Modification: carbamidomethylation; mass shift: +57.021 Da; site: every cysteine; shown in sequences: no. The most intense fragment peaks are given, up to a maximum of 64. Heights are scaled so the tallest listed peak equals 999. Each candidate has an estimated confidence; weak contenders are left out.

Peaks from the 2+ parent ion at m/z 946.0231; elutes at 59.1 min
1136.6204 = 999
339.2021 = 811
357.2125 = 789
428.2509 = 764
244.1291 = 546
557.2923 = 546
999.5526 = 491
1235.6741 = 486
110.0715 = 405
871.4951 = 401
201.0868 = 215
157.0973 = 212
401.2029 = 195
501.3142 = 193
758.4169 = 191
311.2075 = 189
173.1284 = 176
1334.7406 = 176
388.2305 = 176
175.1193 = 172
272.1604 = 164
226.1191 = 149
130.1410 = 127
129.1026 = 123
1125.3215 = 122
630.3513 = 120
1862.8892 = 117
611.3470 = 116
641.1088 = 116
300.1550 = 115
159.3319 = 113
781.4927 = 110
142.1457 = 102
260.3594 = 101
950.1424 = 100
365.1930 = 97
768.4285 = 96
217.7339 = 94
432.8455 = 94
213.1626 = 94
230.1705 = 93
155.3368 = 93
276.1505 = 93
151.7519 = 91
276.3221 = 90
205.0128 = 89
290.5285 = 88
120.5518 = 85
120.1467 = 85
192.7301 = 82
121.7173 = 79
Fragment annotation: 110.0715: Imm-H | 129.1026: a1 | 157.0973: b1 | 175.1193: y1 | 201.0868: int. AE | 226.1191: b2-H2O | 244.1291: b2 | 272.1604: int. SIA | 300.1550: int. AEV | 339.2021: b3-H2O | 357.2125: b3 | 365.1930: int. VHQ | 388.2305: y4 | 401.2029: int. SIAE | 428.2509: b4 | 501.3142: y5 | 557.2923: b5 | 630.3513: y6 | 758.4169: y7 | 871.4951: y8 | 999.5526: y9 | 1136.6204: y10 | 1235.6741: y11 | 1334.7406: y12
Sequence: (carb)-LSIAEVVHQLQEIAAAR (prob. 99%)
Theoretical neutral mass: 1890.0323 Da; Mass error: -0.4 ppm; Matched intensity: 75%; Protein match: Cyclin-G-associated kinase (GAK, O14976); Species: Homo sapiens; Neutral mass: 1890.032 Da; Residues whose order the peaks leave open: none

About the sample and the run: The sample was obtained from Homo sapiens. Conditions of this sample: strain: U1810; material: lung cancer cell line cells; time: 32 h after transfection; method: TMT-10plex, HiRIEF, Q Exactive. Peptides were generated by digestion with trypsin. Fragmentation = HCD.